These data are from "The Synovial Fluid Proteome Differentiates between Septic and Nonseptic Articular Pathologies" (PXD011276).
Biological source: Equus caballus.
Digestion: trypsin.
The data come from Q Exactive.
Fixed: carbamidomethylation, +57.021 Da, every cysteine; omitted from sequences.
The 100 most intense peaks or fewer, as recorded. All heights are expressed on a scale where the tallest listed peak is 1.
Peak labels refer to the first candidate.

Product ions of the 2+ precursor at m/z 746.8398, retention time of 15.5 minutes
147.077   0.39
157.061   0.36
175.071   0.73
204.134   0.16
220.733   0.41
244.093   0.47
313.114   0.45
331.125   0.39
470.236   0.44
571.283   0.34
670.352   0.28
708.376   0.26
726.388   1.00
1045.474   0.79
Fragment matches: y(2)+ +GK = 204.134, y(4)+ +HQ[Deamidated] = 470.236, y(5)+ +T = 571.283, y(6)+ +V = 670.352, y(9)+ +SCQ = 1045.474, b(2)+ +SS = 175.071, b(2)-H2O+ = 157.061, b(3)-H2O+ = 244.093, b(4)-H2O+ = 331.125, a(2)+ = 147.077
Putative peptide: SSSSVSCQVTHQ[Deamidated]GK (good)
PTMs: deamidation on Q12
Molecular formula: C58H97N19O25S
Calculated monoisotopic mass: 1491.6624 Da
Intensity explained: 67%
Backbone bonds with an ion: 6 of 13
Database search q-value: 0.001
Protein's organism: Equus caballus
Precursor neutral mass: 1491.665 Da
Order not fixed by the main ion series: S3-V5, S6-Q8, H11-Q12, G13-K14